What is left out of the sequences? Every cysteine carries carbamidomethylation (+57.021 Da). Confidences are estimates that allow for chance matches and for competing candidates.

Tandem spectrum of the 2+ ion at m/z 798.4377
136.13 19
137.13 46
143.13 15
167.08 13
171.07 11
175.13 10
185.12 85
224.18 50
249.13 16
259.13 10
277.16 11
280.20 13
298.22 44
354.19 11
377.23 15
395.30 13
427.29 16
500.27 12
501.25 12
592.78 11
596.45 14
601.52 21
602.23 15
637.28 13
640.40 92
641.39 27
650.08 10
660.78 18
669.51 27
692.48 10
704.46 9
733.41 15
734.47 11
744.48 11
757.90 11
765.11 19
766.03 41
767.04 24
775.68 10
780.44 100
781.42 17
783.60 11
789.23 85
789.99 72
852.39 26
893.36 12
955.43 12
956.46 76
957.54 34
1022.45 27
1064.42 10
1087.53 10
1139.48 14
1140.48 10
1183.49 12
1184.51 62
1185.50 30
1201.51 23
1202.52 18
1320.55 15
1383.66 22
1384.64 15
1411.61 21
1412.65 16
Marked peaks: [(185.12, "y(1) +R(+10)"), (298.22, "y(2) +I"), (395.30, "y(3) +P"), (640.40, "y(5) +MN"), (852.39, "y(7) +PD"), (171.07, "b(2) +AV"), (744.48, "b(7)"), (956.46, "b(9) +PD"), (1087.53, "b(10) +M"), (1201.51, "b(11) +N"), (1411.61, "b(13) +PI"), (167.08, "y(1)-H2O"), (280.20, "y(2)-H2O"), (1183.49, "b(11)-H2O"), (143.13, "a(2)"), (377.23, "b(4)-NH3 or y(3)-H2O"), (789.23, "precursor-H2O^2+"), (641.39, "y(5) M+1"), (957.54, "b(9) M+1"), (1412.65, "b(13) M+1")]
Peptide call: AVSK(+8)PSR(+10)PDMNPIR(+10)
Conf.: 0.99
PTMs: a heavy SILAC label on K4, a heavy SILAC label on R7 and a heavy SILAC label on R14; Chemical formula: C48[13C]18H114N12[15N]10O20S; Calculated monoisotopic mass: 1594.8608 Da; Precursor error: +0.0 ppm; Intensity explained: 41%; Backbone bonds with an ion: 7 of 13; Source protein: Cap-specific mRNA (nucleoside-2'-O-)-methyltransferase 1 (CMTR1, Q8N1G2); Position in protein: 689-702; Species: Homo sapiens; Precursor neutral mass: 1594.861 Da; Order not fixed by the main ion series: A1-V2, S3-R7, P8-D9

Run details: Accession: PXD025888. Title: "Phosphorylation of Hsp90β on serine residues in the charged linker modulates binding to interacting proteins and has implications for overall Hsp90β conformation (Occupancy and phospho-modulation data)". Taxon: Homo sapiens. The peptides were measured on Orbitrap Fusion. Fragment tolerance: 0.5 m/z.